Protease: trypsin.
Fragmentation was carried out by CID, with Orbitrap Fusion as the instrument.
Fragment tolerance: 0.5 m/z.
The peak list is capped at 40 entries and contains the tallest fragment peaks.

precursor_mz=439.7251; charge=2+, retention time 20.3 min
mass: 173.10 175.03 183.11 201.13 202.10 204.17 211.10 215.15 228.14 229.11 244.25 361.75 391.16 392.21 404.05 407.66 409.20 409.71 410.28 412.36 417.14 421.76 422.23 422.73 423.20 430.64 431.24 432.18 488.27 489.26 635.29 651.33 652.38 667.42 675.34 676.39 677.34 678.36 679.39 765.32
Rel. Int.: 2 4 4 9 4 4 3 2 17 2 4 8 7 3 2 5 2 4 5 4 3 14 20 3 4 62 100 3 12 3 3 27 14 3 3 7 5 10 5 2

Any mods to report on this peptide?
No.

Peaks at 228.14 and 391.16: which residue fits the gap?
The interval measures 163.02 and matches tyrosine (Y), residue mass 163.06.

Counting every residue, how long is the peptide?
Residues: 9.

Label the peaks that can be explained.
y1 175.03
b2-NH3 211.10
b2 228.14
b3 391.16
precursor-H2O++ 430.64
y5 431.24
y5 isotope 432.18
y6 488.27
y6 isotope 489.26
y7 651.33
y7 isotope 652.38
a8 676.39
y8 765.32

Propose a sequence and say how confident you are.
INYGGGAAR
Match confidence: very strong, 98%

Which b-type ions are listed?
b2 and b3.

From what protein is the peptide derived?
Chromatin-remodeling complex ATPase (AB1Y20_022169, A0AB34JGE6), residues 950 to 958.

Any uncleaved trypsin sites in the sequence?
The peptide contains none.